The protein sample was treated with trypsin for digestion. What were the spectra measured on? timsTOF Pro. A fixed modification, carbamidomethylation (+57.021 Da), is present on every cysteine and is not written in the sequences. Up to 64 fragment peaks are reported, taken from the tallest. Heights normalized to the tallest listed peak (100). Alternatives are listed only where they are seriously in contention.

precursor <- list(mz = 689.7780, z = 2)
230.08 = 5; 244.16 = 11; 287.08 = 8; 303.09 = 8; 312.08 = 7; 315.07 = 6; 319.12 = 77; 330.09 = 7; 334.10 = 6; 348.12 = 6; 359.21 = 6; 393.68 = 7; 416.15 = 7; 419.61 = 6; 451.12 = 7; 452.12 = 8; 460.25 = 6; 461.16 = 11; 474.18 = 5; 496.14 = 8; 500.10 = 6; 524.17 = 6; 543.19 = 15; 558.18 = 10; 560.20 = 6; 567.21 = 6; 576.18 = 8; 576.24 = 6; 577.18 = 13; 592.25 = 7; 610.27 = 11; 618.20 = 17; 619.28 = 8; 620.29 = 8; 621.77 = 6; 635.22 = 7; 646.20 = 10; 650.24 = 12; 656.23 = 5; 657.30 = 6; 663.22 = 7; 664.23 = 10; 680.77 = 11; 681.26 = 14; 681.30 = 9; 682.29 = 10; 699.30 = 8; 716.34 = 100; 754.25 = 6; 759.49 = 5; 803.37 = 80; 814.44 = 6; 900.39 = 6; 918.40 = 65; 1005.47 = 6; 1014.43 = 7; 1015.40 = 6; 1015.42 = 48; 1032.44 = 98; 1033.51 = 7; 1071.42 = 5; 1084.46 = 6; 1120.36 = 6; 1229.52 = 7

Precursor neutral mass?
1377.541 Da; that is (m/z − 1.00728) times 2.

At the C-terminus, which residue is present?
Lysine (K).

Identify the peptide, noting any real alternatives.
CWNDSPCTNPK (almost certain)

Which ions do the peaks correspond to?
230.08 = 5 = ND internal; 244.16 = 11 = y2; 287.08 = 8 = ?; 303.09 = 8 = ?; 312.08 = 7 = ?; 315.07 = 6 = ?; 319.12 = 77 = a2; 330.09 = 7 = ?; 334.10 = 6 = ?; 348.12 = 6 = ?; 359.21 = 6 = ?; 393.68 = 7 = ?; 416.15 = 7 = ?; 419.61 = 6 = ?; 451.12 = 7 = ?; 452.12 = 8 = ?; 460.25 = 6 = ?; 461.16 = 11 = b3; 474.18 = 5 = ?; 496.14 = 8 = ?; 500.10 = 6 = ?; 524.17 = 6 = ?; 543.19 = 15 = ?; 558.18 = 10 = b4-H2O; 560.20 = 6 = ?; 567.21 = 6 = ?; 576.18 = 8 = b4; 576.24 = 6 = ?; 577.18 = 13 = ?; 592.25 = 7 = ?; 610.27 = 11 = ?; 618.20 = 17 = ?; 619.28 = 8 = y5; 620.29 = 8 = ?; 621.77 = 6 = ?; 635.22 = 7 = ?; 646.20 = 10 = ?; 650.24 = 12 = ?; 656.23 = 5 = ?; 657.30 = 6 = ?; 663.22 = 7 = b5; 664.23 = 10 = ?; 680.77 = 11 = parent-H2O^2+; 681.26 = 14 = parent-NH3^2+; 681.30 = 9 = ?; 682.29 = 10 = ?; 699.30 = 8 = ?; 716.34 = 100 = y6; 754.25 = 6 = ?; 759.49 = 5 = ?; 803.37 = 80 = y7; 814.44 = 6 = ?; 900.39 = 6 = y8-H2O; 918.40 = 65 = y8; 1005.47 = 6 = ?; 1014.43 = 7 = y9-H2O; 1015.40 = 6 = ?; 1015.42 = 48 = y9-NH3; 1032.44 = 98 = y9; 1033.51 = 7 = ?; 1071.42 = 5 = ?; 1084.46 = 6 = ?; 1120.36 = 6 = ?; 1229.52 = 7 = ?

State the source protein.
Ladderlectin-like (LOC113089734, A0A6P6NTG2, Carassius auratus), residues 136 to 146.

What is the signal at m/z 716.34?
The peak at m/z 716.34 is the ion y6, which here means the last 6 residues (PCTNPK), charge 1+.

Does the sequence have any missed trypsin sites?
The peptide contains none.